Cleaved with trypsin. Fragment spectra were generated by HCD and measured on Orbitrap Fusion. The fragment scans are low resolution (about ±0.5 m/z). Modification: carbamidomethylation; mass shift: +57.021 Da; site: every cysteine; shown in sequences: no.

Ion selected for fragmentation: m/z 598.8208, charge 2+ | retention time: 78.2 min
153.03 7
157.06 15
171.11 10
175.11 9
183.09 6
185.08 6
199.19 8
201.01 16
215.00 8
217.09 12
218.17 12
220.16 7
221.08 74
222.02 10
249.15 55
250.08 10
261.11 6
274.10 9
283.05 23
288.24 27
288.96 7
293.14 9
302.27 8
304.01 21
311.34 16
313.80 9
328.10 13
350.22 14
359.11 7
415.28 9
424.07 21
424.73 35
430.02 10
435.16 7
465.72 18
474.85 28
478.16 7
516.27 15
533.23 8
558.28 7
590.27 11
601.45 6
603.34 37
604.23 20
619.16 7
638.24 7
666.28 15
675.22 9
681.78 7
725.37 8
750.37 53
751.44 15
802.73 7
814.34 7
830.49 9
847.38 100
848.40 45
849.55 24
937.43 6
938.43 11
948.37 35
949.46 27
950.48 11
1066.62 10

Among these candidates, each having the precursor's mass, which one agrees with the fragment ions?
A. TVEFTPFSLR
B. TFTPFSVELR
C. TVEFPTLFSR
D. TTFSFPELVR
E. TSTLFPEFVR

B fits best. For the b and y ions, the match counts are 5 for A, 13 for B, 3 for C, 7 for D and 2 for E.

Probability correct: 0.99
Identified fragments: 175.11: y1, 288.24: y2, 516.27: y4, 603.34: y5, 302.27: y5^2, 750.37: y6, 847.38: y7, 424.73: y7^2, 948.37: y8, 474.85: y8^2, 249.15: b2, 350.22: b3, 157.06: y1-18, 830.49: y7-17, 221.08: a2, 751.44: y6 M+1, 848.40: y7 M+1